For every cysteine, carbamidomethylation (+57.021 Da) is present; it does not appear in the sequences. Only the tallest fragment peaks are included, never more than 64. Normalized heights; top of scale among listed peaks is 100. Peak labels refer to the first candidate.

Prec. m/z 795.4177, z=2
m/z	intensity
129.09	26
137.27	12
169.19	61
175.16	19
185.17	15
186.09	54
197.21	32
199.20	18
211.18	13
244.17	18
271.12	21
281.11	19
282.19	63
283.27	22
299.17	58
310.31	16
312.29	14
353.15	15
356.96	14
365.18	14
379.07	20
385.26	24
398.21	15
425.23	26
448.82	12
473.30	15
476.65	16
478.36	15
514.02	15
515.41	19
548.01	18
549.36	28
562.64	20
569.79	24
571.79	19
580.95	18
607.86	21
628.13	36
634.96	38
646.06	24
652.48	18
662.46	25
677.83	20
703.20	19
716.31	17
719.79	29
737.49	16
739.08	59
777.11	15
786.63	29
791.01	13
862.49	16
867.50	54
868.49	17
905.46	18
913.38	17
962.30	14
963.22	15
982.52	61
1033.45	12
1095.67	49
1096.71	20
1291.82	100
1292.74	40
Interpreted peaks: 175.16: y1+; 425.23: y3+; 652.48: y5+; 867.50: y7+; 982.52: y8+; 1095.67: y9+; 1291.82: y11+; 703.20: y12++; 186.09: b2+; 299.17: b3+; 244.17: y2-H2O+; 169.19: b2-NH3+; 281.11: b3-H2O+; 282.19: b3-NH3+; 478.36: b5-NH3+; 271.12: a3+; 786.63: p-H2O++; 868.49: y7+ isotope; 1096.71: y9+ isotope; 1292.74: y11+ isotope
Likeliest peptide: QGLPVIDQSNLYSR
Assignment confidence: near certain
Molecular formula: C69H112N20O23
Precursor error: -0.0 ppm
Explained intensity: 46%
Bond coverage: 8 of 13
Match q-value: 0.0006
Protein: Woronin body major protein (FOXG_03057, A0A0J9WIN0)
Position in protein: 145-158
Order not shown by the fragments: Q1-G2, P4-V5, Q8-S9, N10-L11, Y12-S13

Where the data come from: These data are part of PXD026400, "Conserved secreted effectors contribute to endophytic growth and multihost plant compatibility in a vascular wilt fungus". Origin (species): Fusarium oxysporum f. sp. lycopersici 4287. Conditions of this sample: strain: 4287; extract: secreted proteins, 3 kDa cutoff concentrate, in-gel trypsin digest. Proteolysis: trypsin. Instrument | LTQ Orbitrap Elite. MS2 resolution: low (0.5 m/z tolerance).